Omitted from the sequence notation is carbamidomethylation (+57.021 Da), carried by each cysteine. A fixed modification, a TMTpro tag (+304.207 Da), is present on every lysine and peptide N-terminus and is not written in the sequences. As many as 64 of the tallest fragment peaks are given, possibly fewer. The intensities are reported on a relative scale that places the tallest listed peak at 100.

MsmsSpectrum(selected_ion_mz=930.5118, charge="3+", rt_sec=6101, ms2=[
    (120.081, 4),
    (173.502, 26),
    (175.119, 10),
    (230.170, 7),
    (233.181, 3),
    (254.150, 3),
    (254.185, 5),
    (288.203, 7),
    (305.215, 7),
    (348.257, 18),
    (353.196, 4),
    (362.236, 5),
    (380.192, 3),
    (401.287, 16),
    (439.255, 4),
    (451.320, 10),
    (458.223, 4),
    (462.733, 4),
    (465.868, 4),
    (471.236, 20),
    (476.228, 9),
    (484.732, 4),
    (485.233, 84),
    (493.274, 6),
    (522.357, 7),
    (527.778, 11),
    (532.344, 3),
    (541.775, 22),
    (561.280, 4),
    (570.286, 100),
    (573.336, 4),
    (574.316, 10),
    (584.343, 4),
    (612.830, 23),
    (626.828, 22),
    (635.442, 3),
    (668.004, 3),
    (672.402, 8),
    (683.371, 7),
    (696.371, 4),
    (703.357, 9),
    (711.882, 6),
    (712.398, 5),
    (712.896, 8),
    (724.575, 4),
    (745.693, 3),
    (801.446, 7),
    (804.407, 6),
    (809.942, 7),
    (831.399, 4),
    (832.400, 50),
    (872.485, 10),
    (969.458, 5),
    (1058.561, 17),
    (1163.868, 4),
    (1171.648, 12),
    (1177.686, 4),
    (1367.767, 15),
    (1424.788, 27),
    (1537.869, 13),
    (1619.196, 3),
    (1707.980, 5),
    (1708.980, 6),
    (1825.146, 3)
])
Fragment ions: 175.12: y1 +R, 288.20: y2 +I, 401.29: y3 +I, 573.34: y5 +GD, 672.40: y6 +V, 801.45: y7 +E, 872.49: y8 +A, 1058.56: y9 +W, 1171.65: y10 +I, 1367.77: y12 +PV, 1424.79: y13 +G, 712.90: y13++, 1537.87: y14 +L, 1707.98: y16 +GI, 362.24: b1 +G, 574.32: b3 +PD, 703.36: b4 +E, 832.40: b5 +E, 969.46: b6 +H, 485.23: b6++, 541.78: b7++ +L, 570.29: b8++ +G, 626.83: b9++ +I, 683.37: b10++ +L, 711.88: b11++ +G, 809.94: b13++ +PV, 476.23: b6-H2O++, 561.28: b8-H2O++, 804.41: a5, 254.15: internal GPV, 380.19: internal EHL, 696.37: internal PVIWAE, 305.22: intact tag, 1708.98: y16 isotope
Plausible peptides: {"GPDEEHLGILGPVIWAEVGDIIR": "99%"}
Mods: only the fixed ones | Elemental formula: C121[13C]7H202N30[15N]2O37 | Calculated monoisotopic mass: 2788.5084 Da | Matched intensity: 72% | Source protein: Ceruloplasmin (Cp, P13635) | Location: 439-461 | Residues whose order the peaks leave open: P2-D3, P12-V13, G19-D20

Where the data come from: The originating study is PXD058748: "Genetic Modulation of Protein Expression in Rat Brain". This one is from Rattus norvegicus. Experimental condition: material: whole brain. Protein cleavage by trypsin. MS instrument: Orbitrap Fusion | fragmentation: HCD.